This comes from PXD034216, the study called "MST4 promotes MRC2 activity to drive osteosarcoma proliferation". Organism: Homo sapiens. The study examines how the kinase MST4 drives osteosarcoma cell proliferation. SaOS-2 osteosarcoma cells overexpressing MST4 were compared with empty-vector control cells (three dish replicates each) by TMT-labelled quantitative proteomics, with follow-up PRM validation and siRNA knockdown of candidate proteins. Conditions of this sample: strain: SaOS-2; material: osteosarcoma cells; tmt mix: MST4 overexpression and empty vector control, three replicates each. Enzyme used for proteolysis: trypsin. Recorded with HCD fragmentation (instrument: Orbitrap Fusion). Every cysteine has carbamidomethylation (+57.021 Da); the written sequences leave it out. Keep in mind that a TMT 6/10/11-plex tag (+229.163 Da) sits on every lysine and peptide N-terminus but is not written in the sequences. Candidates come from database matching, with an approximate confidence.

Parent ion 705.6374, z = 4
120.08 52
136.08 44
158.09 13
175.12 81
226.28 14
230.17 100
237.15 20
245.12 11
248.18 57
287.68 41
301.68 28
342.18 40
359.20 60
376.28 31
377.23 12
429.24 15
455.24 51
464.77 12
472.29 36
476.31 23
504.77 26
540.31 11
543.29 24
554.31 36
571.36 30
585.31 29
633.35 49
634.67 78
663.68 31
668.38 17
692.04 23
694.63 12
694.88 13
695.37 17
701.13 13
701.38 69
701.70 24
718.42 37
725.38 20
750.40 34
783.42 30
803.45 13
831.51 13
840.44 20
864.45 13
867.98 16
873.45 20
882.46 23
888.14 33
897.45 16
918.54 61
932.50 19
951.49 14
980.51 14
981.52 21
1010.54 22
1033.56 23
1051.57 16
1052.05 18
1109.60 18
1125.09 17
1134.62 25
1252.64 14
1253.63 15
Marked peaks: y1 175.12 | y3 359.20 | y4 472.29 | y5 571.36 | y6 718.42 | y7 831.51 | y8 918.54 | y9 1033.56 | y10 1134.62 | y12(2+) 803.45 | y13(2+) 867.98 | y14(2+) 932.50 | y16(2+) 1010.54 | y18(2+) 1109.60 | b2(2+) 237.15 | b3(2+) 301.68 | b6(2+) 429.24 | b8(2+) 543.29 | b13(2+) 951.49 | b13(3+) 634.67 | b14(3+) 663.68 | b15(2+) 1051.57 | b15(3+) 701.38 | b16(2+) 1125.09 | b16(3+) 750.40 | b17(3+) 783.42 | b20(3+) 882.46 | y1-NH3 158.09 | y2-NH3 245.12 | y3-NH3 342.18 | y17-H2O(2+) 1052.05 | b3-NH3 585.31 | b6-NH3 840.44 | prec-H2O(4+) 701.13 | Imm-F 120.08 | cleaved tag 230.17
Peptide: SREPTGVEENKTDSLFVLPSR
ID confidence: 0.99
Mods: only the fixed ones | Formula: C117[13C]8H205N31[15N]2O40 | Precursor mass error: -0.9 ppm | Matched intensity: 63% | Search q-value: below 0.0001 | Organism: Homo sapiens